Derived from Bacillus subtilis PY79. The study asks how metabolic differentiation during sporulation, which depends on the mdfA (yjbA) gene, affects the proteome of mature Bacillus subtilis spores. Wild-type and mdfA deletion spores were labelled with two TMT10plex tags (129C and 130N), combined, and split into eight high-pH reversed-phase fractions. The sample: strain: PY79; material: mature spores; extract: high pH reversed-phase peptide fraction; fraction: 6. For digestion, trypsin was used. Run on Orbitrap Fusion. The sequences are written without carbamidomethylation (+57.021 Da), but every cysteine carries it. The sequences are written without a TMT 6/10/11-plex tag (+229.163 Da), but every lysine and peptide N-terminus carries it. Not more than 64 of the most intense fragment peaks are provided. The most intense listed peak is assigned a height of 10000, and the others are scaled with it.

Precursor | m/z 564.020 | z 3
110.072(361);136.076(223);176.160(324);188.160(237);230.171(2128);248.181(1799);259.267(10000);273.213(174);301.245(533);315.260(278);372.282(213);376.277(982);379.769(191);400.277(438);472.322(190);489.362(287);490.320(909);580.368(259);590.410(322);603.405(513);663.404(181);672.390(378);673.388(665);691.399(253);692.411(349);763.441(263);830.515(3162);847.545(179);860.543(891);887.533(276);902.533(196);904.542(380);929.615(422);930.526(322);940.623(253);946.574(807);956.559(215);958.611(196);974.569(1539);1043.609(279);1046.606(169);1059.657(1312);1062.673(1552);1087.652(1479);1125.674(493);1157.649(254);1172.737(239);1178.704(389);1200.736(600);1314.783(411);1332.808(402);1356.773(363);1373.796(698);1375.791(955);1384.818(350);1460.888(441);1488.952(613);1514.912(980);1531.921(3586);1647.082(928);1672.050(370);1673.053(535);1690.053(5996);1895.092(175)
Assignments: y1 at 376.277 | y2 at 490.320 | y3 at 603.405 | y6 at 860.543 | y8 at 1046.606 | b4 at 830.515 | b5 at 887.533 | b6 at 974.569 | b7 at 1087.652 | b8 at 1200.736 | b9 at 1314.783 | b6-18 at 956.559 | a6 at 946.574 | a7 at 1059.657 | a8 at 1172.737 | parent at 1690.053 | intact tag at 230.171
Proposed peptides:
1. GKADGSLINK: 99%
Modifications: only the fixed ones | Chemical formula: C66[13C]12H135N16[15N]3O21 | Intensity explained: 39% | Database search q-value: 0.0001 | Source protein: Uncharacterized protein YqeY (yqeY, P54464) | Residues: 132-141 | Protein's organism: Bacillus subtilis | Order not shown by the fragments: G1-K2, A3-D4